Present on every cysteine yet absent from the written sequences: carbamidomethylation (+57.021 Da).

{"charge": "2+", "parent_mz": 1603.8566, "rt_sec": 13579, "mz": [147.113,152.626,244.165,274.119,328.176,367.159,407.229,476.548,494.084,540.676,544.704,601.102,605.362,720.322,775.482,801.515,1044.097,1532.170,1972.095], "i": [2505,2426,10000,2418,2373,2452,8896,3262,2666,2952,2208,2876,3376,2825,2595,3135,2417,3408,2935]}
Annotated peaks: 147.113 y1, 244.165 y2, 274.119 b2, 407.229 y3, 605.362 y5, 775.482 y7
Putative peptide: ICLAEAFLTADTILNTLQNISEGLVVYPK (weak, 60%); alternatively something else (weak, 40%)
Neutral mass: 3205.699 Da

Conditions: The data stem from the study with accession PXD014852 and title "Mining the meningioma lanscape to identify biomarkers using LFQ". Species sampled: Homo sapiens. Snap-frozen tissue washed in PBS, lysed in 8 M urea with sonication, trypsin digested, C18 cleanup; 1 µg peptides on nano-LC Q Exactive, 240 min gradient, label-free DDA. Sample details: material: brain tumor tissue; clinical group: meningioma. Digestion was done with trypsin. Note that the data were acquired on Q Exactive with HCD fragmentation.